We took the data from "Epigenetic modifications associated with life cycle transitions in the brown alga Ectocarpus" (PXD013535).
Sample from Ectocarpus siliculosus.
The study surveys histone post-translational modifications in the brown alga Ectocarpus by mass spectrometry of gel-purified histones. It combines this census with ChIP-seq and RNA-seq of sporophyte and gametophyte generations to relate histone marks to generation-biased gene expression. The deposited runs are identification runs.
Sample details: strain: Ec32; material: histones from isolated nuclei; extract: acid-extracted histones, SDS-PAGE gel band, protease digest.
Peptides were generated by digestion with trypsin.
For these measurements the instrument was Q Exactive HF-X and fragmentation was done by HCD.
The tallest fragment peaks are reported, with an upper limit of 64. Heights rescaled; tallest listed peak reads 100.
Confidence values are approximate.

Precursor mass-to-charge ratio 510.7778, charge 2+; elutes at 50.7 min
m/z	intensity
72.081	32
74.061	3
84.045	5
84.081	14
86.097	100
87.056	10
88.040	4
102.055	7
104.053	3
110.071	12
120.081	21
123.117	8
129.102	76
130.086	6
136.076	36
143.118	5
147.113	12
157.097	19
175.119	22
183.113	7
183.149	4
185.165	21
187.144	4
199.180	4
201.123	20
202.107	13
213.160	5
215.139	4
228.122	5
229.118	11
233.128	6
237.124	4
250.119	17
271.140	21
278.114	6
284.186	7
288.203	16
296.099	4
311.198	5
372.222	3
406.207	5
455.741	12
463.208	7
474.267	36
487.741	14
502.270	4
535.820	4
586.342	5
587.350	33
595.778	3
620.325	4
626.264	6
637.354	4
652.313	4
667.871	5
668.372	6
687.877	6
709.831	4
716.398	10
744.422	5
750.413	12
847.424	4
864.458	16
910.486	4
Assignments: y1 +R at 175.119, y2 +I at 288.203, y4 +GE at 474.267, y5 +L at 587.350, y6 +Y at 750.413, y7 +N at 864.458, b2 +GV at 157.097, b3 +N at 271.140, y7-NH3 at 847.424, a2 at 129.102, internal NY-CO at 250.119, internal NY at 278.114, imm(V) at 72.081, imm(E-H2O) at 84.045, imm(L/I) at 86.097, imm(N) at 87.056, imm(E) at 102.055, imm(Y) at 136.076
Proposed sequence: GVNYLGEIR
Assignment confidence: high
PTMs: none
Calculated monoisotopic mass: 1019.5400 Da
Mass error: +1.0 ppm
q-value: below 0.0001
From protein: EF2, translation elongation factor 2 (EF2, D7FZQ6)
Position in protein: 691-699
Order taken from the database: G1-V2, G6-E7